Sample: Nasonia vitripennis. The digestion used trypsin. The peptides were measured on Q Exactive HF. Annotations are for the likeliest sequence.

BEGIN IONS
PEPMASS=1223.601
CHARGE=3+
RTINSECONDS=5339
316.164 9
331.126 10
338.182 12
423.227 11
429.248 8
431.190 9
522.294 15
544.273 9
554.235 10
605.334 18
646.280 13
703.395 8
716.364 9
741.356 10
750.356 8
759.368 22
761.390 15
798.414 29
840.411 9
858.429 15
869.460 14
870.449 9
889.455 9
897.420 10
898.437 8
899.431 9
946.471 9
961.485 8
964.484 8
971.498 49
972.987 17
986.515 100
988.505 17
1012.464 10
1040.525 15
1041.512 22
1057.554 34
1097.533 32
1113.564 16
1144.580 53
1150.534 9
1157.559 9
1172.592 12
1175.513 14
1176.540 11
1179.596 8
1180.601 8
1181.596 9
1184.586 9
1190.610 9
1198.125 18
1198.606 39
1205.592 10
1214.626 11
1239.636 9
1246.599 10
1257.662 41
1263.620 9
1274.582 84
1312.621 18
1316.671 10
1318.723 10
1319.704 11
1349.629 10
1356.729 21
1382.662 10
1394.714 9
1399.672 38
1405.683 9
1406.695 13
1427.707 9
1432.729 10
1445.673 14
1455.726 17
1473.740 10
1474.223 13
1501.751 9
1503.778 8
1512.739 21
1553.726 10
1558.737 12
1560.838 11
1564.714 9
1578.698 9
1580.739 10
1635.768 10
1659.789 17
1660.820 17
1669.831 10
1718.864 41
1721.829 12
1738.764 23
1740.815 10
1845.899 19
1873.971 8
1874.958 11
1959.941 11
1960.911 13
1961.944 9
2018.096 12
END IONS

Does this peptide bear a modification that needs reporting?
The answer is no.

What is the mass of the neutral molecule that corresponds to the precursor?
Neutral mass: 3667.781 Da; formula: (m/z − 1.00728) × 3.

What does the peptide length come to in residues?
The peptide is 33 residues long.

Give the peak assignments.
y2+ +YR 338.18; y6+ 798.41; y7+ +A 869.46; y9+ +GN 1040.53; y10+ +G 1097.53; y11+ +T 1198.61; y12+ +N 1312.62; y13+ +S 1399.67; y14+ +I 1512.74; y15+ +F 1659.79; y17+ +TL 1873.97; y22++ 1198.13; b5+ 554.24; b7+ +PV 750.36; b8+ +F 897.42; b9+ +D 1012.46; b10+ +Y 1175.51; b11+ +V 1274.58; b16++ 898.44; y31-NH3++ 1718.86; b27-NH3++ 1427.71; internal-PPDL 423.23; internal-PPDLV 522.29

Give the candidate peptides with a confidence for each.
SQSHNPVFDYVPPDLVTLFISNTGGNAPSYIYR
Chance of being right: 0.99

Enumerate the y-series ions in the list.
y2, y6, y7, y9, y10, y11, y12, y13, y14, y15, y17 and y22.

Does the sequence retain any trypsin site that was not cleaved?
No missed cleavages.

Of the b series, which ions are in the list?
b5, b7, b8, b9, b10, b11 and b16.